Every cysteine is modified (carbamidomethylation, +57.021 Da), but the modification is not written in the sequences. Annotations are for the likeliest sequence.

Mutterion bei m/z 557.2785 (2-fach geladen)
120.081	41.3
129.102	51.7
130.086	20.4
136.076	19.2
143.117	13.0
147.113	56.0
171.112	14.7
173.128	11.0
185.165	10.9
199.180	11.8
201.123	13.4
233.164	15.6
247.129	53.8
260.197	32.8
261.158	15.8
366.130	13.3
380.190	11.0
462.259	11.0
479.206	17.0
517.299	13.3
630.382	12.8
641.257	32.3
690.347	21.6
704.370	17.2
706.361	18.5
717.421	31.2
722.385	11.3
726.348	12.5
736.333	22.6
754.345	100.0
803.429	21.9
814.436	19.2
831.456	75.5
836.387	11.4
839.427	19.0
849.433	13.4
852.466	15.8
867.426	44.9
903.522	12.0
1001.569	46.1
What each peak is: 247.13 (y(2) +LD), 641.26 (b(5)), 754.35 (b(6) +L), 867.43 (b(7) +I), 690.35 (b(6)-CH4SO), 736.33 (b(6)-H2O), 803.43 (b(7)-CH4SO), 849.43 (b(7)-H2O), 726.35 (a(6)), 839.43 (a(7)), 366.13 (int DSY), 136.08 (imm Y)
Ranked matches:
  M(+15.99)KDSYLILD, weak
Neutral mass: 1112.542 Da

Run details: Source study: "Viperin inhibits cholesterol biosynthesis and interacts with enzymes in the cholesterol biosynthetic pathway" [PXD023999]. The specimen is from Homo sapiens. Recorded for this sample: strain: HEK293T; material: cells; genotype: 3x-FLAG-viperin overexpression; treatment: anti-FLAG pull-down; extract: anti-FLAG immunoprecipitation. Proteins were digested with trypsin. Instrument: Orbitrap Fusion, HCD.